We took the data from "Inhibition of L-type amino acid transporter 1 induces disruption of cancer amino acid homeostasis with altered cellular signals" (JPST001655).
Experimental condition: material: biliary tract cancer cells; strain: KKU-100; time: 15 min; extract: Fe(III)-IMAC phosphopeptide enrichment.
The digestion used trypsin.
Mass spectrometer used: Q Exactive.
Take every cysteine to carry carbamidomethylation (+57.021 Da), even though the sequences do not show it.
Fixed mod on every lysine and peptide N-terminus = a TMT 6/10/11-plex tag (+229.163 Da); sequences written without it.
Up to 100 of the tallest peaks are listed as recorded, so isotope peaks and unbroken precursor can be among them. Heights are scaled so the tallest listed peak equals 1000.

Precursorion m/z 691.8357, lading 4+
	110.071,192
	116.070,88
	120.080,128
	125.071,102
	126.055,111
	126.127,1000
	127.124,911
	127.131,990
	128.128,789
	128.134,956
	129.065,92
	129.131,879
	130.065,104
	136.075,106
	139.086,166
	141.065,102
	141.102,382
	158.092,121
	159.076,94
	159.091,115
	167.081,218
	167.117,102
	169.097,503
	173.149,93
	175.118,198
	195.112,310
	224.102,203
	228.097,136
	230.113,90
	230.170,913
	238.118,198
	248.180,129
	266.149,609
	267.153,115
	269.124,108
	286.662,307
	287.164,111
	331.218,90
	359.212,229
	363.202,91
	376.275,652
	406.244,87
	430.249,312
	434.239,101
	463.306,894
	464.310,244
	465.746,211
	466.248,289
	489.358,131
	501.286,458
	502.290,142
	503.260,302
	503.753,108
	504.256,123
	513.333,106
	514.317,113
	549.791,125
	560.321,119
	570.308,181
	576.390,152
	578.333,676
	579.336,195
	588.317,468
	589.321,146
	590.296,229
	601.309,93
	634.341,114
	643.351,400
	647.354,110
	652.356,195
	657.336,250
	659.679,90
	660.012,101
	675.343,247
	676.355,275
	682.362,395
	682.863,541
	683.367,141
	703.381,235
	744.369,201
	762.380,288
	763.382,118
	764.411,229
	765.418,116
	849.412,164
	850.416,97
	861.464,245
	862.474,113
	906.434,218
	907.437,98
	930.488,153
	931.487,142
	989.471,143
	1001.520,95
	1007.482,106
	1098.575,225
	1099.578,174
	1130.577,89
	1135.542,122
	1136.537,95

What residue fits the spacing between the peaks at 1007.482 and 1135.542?
The peaks are 128.060 apart, matching glutamine (Q) with residue mass 128.059.

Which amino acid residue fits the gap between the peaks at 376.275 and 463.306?
The distance between the peaks is 87.031, which fits the residue mass of serine (S), 87.032.

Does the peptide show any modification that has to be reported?
Yes, this peptide carries phosphorylation on S18.

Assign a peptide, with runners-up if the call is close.
EAASSSSGTQPAPPAPAS[Phospho]PWDSK
Conf.: 0.99
Close rivals: -

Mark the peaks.
reporter: 126.127
reporter: 127.131
reporter: 128.134
tag ion: 230.170
reporter: 127.124
y(2): 463.306
reporter: 129.131
reporter: 128.128
y(3): 578.333
y(1): 376.275
internal-PAP: 266.149
y(11)-H3PO4^2+i: 682.863
internal-PA: 169.097
b(4): 588.317
b(3): 501.286
y(11)-H3PO4^2: 682.362
internal-PA-CO: 141.102
b(2): 430.249
internal-PP: 195.112
b(6): 762.380
b(5)-H2O: 657.336
b(5): 675.343
y(5): 861.464
y(2)+i: 464.310
b(1): 359.212
y(4): 764.411
y(8)-H3PO4: 1098.575
b(8): 906.434
y(6)-H3PO4^2: 465.746
b(6)-H2O: 744.369
y(3)+i: 579.336
b(4)-H2O: 570.308
y(8)-H3PO4+i: 1099.578
b(7): 849.412
y(6)-H3PO4: 930.488
b(4)+i: 589.321
b(9)-H2O: 989.471
y(6)-H3PO4+i: 931.487
b(3)+i: 502.290
y(11)-H3PO4^2+2i: 683.367
y(8)-H3PO4^2: 549.791
b(10): 1135.542
y(3)-H2O: 560.321
b(6)+i: 763.382
y(4)+i: 765.418
internal-PAP+i: 267.153
imm. W: 159.091
y(5)+i: 862.474
a(5): 647.354
b(9): 1007.482
internal-AS-H2O: 141.065
internal-PP-CO: 167.117
internal-PAPPA: 434.239
b(8)+i: 907.437
b(7)+i: 850.416
y(7)-H3PO4: 1001.520
b(10)+i: 1136.537
internal-AS: 159.076
internal-PAPP: 363.202
internal-TQ: 230.113
a(1): 331.218

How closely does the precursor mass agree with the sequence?
The theoretical value, m/z 691.8362, yields a relative error of -0.8 ppm.

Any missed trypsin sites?
There are none.

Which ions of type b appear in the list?
b1, b2, b3, b4, b5, b6, b7, b8, b9 and b10.

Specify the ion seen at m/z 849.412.
It is b(7) at m/z 849.412: the first 7 residues (EAASSSS), charge 1+.